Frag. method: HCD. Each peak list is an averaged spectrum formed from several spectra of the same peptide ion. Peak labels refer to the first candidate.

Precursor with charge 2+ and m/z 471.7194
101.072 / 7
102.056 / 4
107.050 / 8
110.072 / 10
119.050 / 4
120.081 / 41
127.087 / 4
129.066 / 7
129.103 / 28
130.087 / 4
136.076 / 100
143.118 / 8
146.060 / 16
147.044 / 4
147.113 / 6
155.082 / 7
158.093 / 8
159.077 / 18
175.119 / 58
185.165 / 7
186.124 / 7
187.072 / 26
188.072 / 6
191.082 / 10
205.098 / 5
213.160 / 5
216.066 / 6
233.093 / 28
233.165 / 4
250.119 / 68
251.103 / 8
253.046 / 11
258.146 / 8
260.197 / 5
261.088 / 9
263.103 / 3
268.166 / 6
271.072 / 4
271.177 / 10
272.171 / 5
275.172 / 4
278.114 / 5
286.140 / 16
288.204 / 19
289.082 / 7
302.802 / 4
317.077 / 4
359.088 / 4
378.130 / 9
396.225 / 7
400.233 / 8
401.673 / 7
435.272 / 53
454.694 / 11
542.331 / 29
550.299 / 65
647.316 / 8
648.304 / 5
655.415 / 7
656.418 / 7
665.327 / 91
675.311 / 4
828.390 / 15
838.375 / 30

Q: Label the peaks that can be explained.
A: 175.119 [y1], 288.204 [y2], 435.272 [y3], 550.299 [y4], 665.327 [y5], 828.390 [y6], 278.114 [b2], 158.093 [y1-NH3], 271.177 [y2-NH3], 647.316 [y5-H2O], 648.304 [y5-NH3], 261.088 [b2-NH3], 250.119 [a2], 263.103 [internal DF], 378.130 [internal DDF], 120.081 [immonium F], 136.076 [immonium Y]

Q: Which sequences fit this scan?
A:
* NYDDFIR | 99%

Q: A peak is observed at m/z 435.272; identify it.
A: The ion at m/z 435.272 is y3, corresponding to the last 3 residues (FIR), charge 1+.

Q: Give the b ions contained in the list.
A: b2.

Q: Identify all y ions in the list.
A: y1, y2, y3, y4, y5 and y6.